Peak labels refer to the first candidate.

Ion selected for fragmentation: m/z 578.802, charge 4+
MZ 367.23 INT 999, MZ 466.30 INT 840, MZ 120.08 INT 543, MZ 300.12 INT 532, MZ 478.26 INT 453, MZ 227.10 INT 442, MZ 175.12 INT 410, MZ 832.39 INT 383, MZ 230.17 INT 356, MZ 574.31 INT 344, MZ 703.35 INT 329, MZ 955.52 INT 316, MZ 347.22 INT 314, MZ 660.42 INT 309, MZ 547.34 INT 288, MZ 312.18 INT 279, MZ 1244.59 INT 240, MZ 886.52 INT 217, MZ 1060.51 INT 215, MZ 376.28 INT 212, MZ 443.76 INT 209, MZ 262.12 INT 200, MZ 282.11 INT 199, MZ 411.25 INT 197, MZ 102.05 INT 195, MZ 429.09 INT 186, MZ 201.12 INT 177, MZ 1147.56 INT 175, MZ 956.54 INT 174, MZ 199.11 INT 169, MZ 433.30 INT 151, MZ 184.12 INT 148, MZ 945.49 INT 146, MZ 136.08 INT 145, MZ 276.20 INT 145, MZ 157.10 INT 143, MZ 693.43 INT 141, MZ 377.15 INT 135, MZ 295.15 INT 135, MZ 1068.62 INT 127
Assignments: 102.05 is immonium E | 120.08 is immonium F | 136.08 is immonium Y | 175.12 is y1 | 184.12 is b1^2 | 230.17 is cleaved tag | 262.12 is internal NF | 282.11 is internal PSD-H2O | 295.15 is y2-NH3 | 300.12 is internal PSD | 312.18 is y2 | 347.22 is b4^2 | 367.23 is b1 | 377.15 is internal NFD | 411.25 is y3 | 466.30 is b2 | 478.26 is b6^2 | 574.31 is y4 | 693.43 is b4 | 703.35 is y5 | 832.39 is y6 | 955.52 is b6 | 1060.51 is y8 | 1244.59 is y10
Candidate peptides:
1) [TMT6plex]-HVINFDLPSDIEEYVHR (firm)
Elemental formula: C102[13C]4H159N26[15N]O31; Theoretical neutral mass: 2311.1800 Da; Explained intensity: 71%; Bond coverage: 12 of 16; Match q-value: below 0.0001; Order not shown by the fragments: I3-N4, F5-D6, P8-S9, D10-I11

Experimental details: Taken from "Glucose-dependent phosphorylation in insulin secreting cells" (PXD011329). Species of origin: Rattus norvegicus. Sample conditions: strain: INS-1E; material: cell lysate; medium: Krebs-Ringer bicarbonate HEPES buffer; multiplexed conditions: high glucose 16.7 mM and low glucose 2.5 mM at 5, 30 and 60 min. Protease used: trypsin. MS used: LTQ Orbitrap Elite.